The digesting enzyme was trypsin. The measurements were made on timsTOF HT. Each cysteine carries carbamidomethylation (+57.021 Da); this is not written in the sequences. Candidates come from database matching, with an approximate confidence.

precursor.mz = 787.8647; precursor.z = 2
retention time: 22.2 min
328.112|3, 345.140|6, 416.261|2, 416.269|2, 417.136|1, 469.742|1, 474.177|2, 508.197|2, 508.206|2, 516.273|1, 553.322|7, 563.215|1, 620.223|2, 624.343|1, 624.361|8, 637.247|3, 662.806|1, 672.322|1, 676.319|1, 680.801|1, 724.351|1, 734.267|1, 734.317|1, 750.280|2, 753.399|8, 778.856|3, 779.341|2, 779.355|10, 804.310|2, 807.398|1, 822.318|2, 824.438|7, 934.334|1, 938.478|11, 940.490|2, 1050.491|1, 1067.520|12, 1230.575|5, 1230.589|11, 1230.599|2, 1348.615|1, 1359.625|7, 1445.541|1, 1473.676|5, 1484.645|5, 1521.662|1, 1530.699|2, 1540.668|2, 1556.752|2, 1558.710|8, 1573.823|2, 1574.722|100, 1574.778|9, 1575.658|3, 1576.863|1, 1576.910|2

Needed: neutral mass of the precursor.
Take the m/z, subtract 1.00728, multiply what remains by 2, and you get 1573.715 Da.

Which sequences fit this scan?
TNEYQ(+0.98)NAEAHQLR
Confidence: near certain, 99%

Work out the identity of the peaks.
precursor (1574.722) | y9 (1067.520) | y8 (938.478) | y10 (1230.589) | precursor-NH3++ (779.355) | y6 (753.399) | y5 (624.361) | y4 (553.322) | y7 (824.438) | y11 (1359.625) | b3 (345.140) | y12 (1473.676) | b5 (637.247) | b3-NH3 (328.112) | precursor-H2O++ (778.856) | b4 (508.206) | b7-H2O (804.310) | b7 (822.318) | y3 (416.261) | b5-NH3 (620.223) | y9-NH3 (1050.491) | y8++ (469.742) | b6-NH3 (734.267) | b8-NH3 (934.334) | y7-NH3 (807.398)

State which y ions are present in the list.
y3, y4, y5, y6, y7, y8, y9, y10, y11 and y12.

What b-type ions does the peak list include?
b3, b4, b5 and b7.

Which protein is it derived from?
Aminopeptidase N (D1631_07775, A0A3M7TEW1), residues 447 to 459; it is shared, with other genes numbering 1.

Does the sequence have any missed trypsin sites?
Zero missed sites.